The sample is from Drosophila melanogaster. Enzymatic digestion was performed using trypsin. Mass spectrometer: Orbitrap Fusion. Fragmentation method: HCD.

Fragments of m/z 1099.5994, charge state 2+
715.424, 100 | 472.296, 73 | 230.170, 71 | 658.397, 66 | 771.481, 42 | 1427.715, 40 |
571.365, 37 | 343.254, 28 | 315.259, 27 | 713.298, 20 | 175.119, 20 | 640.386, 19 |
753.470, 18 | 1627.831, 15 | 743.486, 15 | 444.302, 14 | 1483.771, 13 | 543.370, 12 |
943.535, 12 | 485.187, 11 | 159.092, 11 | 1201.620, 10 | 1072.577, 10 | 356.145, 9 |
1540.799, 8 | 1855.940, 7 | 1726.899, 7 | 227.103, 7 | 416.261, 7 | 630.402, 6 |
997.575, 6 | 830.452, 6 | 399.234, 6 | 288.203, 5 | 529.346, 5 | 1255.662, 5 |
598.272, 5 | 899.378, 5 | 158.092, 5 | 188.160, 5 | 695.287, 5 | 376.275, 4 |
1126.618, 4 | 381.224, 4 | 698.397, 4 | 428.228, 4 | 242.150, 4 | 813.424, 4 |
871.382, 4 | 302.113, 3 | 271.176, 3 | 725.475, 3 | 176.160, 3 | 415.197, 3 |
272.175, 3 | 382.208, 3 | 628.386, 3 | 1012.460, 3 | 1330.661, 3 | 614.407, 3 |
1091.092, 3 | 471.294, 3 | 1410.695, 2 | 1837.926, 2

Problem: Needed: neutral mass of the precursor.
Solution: 2197.184 Da; that is (m/z − 1.00728) times 2.

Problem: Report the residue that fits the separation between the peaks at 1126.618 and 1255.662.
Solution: The difference is 129.044, which corresponds to glutamate (E), residue mass 129.043.

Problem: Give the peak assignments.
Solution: {"y1-NH3": 158.092, "imm W": 159.092, "y1": 175.119, "int PE": 227.103, "cleaved tag": 230.170, "int IQ": 242.150, "y2-NH3": 271.176, "y2": 288.203, "int DW": 302.113, "a1": 315.259, "b1": 343.254, "int PEE": 356.145, "y3-NH3": 399.234, "int LDW": 415.197, "y3": 416.261, "int WIQ": 428.228, "a2": 444.302, "b2": 472.296, "int PEEE": 485.187, "y4": 529.346, "a3": 543.370, "b3": 571.365, "int PEEEL": 598.272, "a4": 630.402, "b4-H2O": 640.386, "b4": 658.397, "y5-NH3": 698.397, "int PEEELD": 713.298, "y5": 715.424, "a5": 743.486, "b5-H2O": 753.470, "b5": 771.481, "y6-NH3": 813.424, "y6": 830.452, "y7": 943.535, "b7": 997.575, "y8": 1072.577, "precursor-NH3^2": 1091.092, "b8": 1126.618, "y9": 1201.620, "b9": 1255.662, "y10": 1330.661, "y11-NH3": 1410.695, "y11": 1427.715, "b11": 1483.771, "y12": 1540.799, "y13": 1627.831, "y14": 1726.899, "y15-H2O": 1837.926, "y15": 1855.940}

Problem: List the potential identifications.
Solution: (+229.16)-IEVSLPEEELDWIQLR, confident

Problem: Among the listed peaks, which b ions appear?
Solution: b1, b2, b3, b4, b5, b7, b8, b9 and b11.

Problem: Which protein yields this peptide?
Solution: RE16337p (Dmel\CG9921, Q9VXH4), residues 5 to 20.